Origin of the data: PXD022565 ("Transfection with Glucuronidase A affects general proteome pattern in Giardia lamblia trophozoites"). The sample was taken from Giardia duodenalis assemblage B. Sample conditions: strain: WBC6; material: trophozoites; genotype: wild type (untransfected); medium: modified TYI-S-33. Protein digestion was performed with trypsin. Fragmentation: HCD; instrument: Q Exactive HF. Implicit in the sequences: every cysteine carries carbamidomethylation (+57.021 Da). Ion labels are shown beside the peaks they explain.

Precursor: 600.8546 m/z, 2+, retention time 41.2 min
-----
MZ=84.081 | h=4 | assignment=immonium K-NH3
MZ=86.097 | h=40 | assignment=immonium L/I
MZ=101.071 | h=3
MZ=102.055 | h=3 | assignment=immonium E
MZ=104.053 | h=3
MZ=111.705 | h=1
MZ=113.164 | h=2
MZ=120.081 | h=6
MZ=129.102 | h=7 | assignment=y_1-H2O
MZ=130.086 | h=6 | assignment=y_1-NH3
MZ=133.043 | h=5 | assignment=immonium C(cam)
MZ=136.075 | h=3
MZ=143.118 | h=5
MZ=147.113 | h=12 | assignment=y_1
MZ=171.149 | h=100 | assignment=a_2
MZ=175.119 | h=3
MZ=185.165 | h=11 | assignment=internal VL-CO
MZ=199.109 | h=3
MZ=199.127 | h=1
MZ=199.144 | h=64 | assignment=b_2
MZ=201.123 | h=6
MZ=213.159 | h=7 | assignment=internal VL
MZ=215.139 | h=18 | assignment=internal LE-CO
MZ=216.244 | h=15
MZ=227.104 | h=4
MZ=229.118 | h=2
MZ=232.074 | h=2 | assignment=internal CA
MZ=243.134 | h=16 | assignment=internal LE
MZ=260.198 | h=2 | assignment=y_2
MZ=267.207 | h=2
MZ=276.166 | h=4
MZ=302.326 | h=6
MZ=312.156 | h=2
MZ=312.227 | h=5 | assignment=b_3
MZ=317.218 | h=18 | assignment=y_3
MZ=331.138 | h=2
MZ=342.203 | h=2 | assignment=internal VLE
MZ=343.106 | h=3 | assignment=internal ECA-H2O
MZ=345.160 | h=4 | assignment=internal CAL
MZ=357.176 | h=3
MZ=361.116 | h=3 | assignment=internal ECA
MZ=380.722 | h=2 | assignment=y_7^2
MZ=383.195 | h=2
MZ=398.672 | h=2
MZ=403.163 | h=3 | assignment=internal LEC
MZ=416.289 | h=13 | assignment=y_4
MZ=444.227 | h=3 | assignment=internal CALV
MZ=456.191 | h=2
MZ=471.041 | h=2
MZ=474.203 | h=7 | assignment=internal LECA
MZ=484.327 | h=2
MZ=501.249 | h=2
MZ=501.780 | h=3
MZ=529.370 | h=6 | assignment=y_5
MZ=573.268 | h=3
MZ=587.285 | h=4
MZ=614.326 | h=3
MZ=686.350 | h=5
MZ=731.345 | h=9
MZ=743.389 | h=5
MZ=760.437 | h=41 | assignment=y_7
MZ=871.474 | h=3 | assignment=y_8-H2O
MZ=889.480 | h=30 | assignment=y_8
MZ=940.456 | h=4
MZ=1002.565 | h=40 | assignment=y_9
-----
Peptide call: VVLECALVGIK (confidence 99%)
Modified residues: only the fixed ones
Calculated monoisotopic mass: 1199.6948 Da
Precursor mass error: -0.1 ppm
Intensity explained: 80%
Cleavages seen: 8 of 10
Protein match: SSU ribosomal protein S18P (QR46_4180, A0A132NPD0)
Measured neutral mass: 1199.695 Da